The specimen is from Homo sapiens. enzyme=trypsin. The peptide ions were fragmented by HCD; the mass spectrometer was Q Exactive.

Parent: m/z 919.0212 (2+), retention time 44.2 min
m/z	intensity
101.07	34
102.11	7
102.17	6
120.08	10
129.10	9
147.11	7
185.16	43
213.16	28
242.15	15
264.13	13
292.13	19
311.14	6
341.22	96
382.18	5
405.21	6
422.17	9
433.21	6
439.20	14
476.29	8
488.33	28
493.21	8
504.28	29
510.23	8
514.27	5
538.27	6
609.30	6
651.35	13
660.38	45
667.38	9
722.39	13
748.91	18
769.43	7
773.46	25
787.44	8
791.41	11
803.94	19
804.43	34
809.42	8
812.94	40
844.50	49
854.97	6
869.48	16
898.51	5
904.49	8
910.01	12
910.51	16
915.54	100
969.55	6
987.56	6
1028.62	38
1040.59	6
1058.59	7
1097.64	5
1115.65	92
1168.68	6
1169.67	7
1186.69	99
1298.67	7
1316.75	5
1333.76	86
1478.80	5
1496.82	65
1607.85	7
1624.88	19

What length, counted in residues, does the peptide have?
17 residues in total.

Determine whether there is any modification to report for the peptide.
No reportable modification.

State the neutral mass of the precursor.
First m/z − 1.00728, then × 2: 1836.028 Da.

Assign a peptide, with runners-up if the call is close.
VIQYFASIAAIGDRGKK (very high)

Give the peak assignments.
immonium Q at 101.07, immonium F at 120.08, y1-H2O at 129.10, y1 at 147.11, a2 at 185.16, b2 at 213.16, int(IQ) at 242.15, int(QY-CO) at 264.13, int(QY) at 292.13, int(YF) at 311.14, b3 at 341.22, int(YFA) at 382.18, int(IQY) at 405.21, int(QYF) at 439.20, a4 at 476.29, y4 at 488.33, b4 at 504.28, int(QYFA) at 510.23, b5 at 651.35, y6 at 660.38, y13 2+ at 667.38, b6 at 722.39, y14 2+ at 748.91, y7 at 773.46, b7-H2O at 791.41, y15-H2O 2+ at 803.94, y15-NH3 2+ at 804.43, b7 at 809.42, y15 2+ at 812.94, y8 at 844.50, y16 2+ at 869.48, y9-NH3 at 898.51, b8-H2O at 904.49, p-H2O 2+ at 910.01, p-H2O 2+ M+1 at 910.51, y9 at 915.54, y10 at 1028.62, y11-H2O at 1097.64, y11 at 1115.65, y12-H2O at 1168.68, y12-NH3 at 1169.67, y12 at 1186.69, y13 at 1333.76, y14-H2O at 1478.80, y14 at 1496.82, y15-NH3 at 1607.85, y15 at 1624.88

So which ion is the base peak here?
Peak at m/z 915.54, assigned y9: the last 9 residues (AAIGDRGKK), charge 1+.

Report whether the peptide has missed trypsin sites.
2 missed: after R14 and K16.

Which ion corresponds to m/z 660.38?
m/z 660.38, ion y6, the last 6 residues (GDRGKK), charge 1+.